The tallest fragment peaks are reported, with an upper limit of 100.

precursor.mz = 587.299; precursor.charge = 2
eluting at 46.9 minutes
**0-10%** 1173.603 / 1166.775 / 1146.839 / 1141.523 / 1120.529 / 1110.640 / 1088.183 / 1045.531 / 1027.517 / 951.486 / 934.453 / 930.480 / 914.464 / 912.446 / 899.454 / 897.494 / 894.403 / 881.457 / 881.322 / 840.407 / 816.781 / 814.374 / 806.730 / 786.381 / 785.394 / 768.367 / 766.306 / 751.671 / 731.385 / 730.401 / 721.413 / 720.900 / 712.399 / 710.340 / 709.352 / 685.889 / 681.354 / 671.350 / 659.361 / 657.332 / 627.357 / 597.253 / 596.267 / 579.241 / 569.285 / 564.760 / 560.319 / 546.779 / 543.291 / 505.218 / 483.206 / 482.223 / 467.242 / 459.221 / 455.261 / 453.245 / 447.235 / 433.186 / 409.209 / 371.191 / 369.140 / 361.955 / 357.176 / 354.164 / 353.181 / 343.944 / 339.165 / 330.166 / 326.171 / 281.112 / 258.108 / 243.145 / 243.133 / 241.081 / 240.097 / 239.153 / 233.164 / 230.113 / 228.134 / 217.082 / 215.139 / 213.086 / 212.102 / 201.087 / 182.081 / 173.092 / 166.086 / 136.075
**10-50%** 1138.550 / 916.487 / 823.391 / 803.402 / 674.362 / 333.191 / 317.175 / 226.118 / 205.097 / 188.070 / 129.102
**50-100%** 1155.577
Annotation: 205.10: y1 +W, 333.19: y2 +K, 447.24: y3 +N, 560.32: y4 +L, 674.36: y5 +N, 803.40: y6 +E, 916.49: y7 +L, 1045.53: y8 +E, 258.11: b2 +QE, 371.19: b3 +L, 543.29: y4-NH3, 657.33: y5-NH3, 785.39: y6-H2O, 786.38: y6-NH3, 899.45: y7-NH3, 1027.52: y8-H2O, 240.10: b2-H2O, 241.08: b2-NH3, 353.18: b3-H2O, 354.16: b3-NH3, 482.22: b4-H2O, 483.21: b4-NH3, 596.27: b5-H2O, 597.25: b5-NH3, 709.35: b6-H2O, 710.34: b6-NH3, 823.39: b7-H2O, 951.49: b8-H2O, 230.11: a2, 339.17: int. LEN-H2O, 357.18: int. LEN
Candidates:
  QELENLNKW, 99%
Formula: C52H80N14O17
Monoisotopic mass: 1172.5826 Da
Explained intensity: 37%
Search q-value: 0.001
From protein: 3',5'-cyclic-AMP phosphodiesterase 4A (PDE4A, P27815)
Protein's organism: Homo sapiens
Precursor neutral mass: 1172.583 Da
Order not fixed by the main ion series: none

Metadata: Sample origin: Homo sapiens. Cells lysed, HLA-I complexes immunoprecipitated with W6/32, peptides acid-eluted, RP-HPLC fractionated (odd/even pools without beta2-microglobulin), label-free LC-MS/MS on Orbitrap Fusion Lumos with de novo sequencing. Conditions of this sample: strain: C8166; material: T cell line cells; treatment: HIV-1 IIIB infection; extract: HLA class I-bound peptides (W6/32 immunoprecipitation). The samples were not digested with a protease. The instrument was Orbitrap Fusion Lumos.